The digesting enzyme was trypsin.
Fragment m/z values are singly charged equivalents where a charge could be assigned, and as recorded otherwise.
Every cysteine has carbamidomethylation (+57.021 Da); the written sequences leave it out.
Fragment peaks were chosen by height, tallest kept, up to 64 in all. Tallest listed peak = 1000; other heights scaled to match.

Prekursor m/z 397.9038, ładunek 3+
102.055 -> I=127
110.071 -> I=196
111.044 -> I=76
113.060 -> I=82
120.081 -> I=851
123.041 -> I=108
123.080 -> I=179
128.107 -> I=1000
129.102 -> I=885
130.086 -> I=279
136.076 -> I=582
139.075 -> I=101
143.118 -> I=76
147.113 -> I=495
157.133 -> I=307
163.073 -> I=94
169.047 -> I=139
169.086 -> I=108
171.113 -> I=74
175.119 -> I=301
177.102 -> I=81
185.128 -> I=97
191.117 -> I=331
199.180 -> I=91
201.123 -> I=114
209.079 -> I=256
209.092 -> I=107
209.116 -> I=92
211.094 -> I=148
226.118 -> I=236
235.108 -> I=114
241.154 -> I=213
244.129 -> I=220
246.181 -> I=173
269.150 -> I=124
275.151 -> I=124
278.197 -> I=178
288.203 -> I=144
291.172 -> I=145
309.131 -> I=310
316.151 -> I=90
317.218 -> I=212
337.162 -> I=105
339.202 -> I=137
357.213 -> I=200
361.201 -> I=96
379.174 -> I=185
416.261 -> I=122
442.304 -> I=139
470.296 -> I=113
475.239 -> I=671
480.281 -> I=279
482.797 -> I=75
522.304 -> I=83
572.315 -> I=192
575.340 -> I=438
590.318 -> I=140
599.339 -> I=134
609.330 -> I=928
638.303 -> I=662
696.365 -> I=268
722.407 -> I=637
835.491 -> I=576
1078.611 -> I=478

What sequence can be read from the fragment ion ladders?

Converting the precursor at m/z 397.9038 (3+) to neutral mass gives 1190.690 Da.

y ladder, read from the C-terminal end, beginning with water plus a proton (19.018):
y1 147.113: +128.095 = K
y2 246.181: +99.068 = V
y3 317.218: +71.037 = A
y4 480.281: +163.063 = Y
y6 722.407: +242.126 = a gap consistent with E + L/I, or K + N
y7 835.491: +113.084 = L/I
y9 1078.611: +243.120 = a gap consistent with D + K, or G + W, or R + S
From the last y ion to the whole peptide (MH+): 113.09 = L/I

We read the b series from the N-terminus, starting from a proton (1.007):
b ion 357.213: +356.206 = a stretch that the mass alone does not identify
b ion 470.296: +113.083 = L/I

From these steps alone: L[243.120 Da]L[242.126 Da]YAVK. L stands for leucine or isoleucine, which have the same mass.

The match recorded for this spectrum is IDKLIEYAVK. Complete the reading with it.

243.120: DK, 243.122 by calculation
242.126: IE, 242.127 by calculation
The whole peptide comes to 1190.691 Da, against 1190.690 measured.

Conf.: 0.99
Marked peaks: 102.055 E immonium, 129.102 y1-H2O, 130.086 y1-NH3, 136.076 Y immonium, 147.113 y1, 201.123 a2, 246.181 y2, 317.218 y3, 339.202 b3-H2O, 357.213 b3, 442.304 a4, 470.296 b4, 480.281 y4, 722.407 y6, 835.491 y7, 1078.611 y9